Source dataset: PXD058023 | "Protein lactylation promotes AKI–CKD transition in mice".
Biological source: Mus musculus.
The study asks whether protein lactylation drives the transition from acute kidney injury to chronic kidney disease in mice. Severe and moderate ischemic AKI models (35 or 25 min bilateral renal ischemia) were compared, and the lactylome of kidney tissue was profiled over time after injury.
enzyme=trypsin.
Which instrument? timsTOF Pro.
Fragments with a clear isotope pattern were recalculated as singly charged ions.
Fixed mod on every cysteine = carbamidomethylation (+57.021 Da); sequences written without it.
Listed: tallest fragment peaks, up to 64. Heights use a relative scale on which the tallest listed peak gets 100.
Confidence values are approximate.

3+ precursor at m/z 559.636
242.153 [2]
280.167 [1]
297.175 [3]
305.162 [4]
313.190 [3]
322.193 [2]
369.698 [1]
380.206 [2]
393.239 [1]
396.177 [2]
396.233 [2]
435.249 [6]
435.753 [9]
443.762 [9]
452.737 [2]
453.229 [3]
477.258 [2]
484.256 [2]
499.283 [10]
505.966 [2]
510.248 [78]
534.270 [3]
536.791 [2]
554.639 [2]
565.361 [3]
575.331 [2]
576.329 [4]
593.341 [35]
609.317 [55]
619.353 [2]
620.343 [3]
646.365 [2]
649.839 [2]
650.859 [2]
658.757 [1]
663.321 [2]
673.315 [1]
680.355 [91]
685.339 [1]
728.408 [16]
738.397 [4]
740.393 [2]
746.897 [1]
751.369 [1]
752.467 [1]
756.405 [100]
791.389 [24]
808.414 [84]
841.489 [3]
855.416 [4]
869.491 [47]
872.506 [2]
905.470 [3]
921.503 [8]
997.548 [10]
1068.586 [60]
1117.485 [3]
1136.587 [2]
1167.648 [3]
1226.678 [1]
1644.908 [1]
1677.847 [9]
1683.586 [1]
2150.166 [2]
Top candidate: HEVKVYLQKEFEK
Est. probability: 0.90
Alternatives: none in contention
Elemental formula: C78H121N19O22 | Intensity explained: 60% | Backbone bonds with an ion: 4 of 12 | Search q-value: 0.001 | Protein match: Peptidyl-prolyl cis-trans isomerase FKBP14 (Fkbp14, P59024) | Protein's organism: Mus musculus | Order not shown by the fragments: H1-V5, K9-K13
Matched peaks:
297.175 b5++
369.698 b6-H2O++
435.249 b7++
452.737 y7-NH3++
499.283 b8++
534.270 y8-NH3++
575.331 b5-H2O
593.341 b5
680.355 y5
728.408 a6
738.397 b6-H2O
756.405 b6
791.389 y6-NH3
808.414 y6
841.489 a7
869.491 b7
921.503 y7
997.548 b8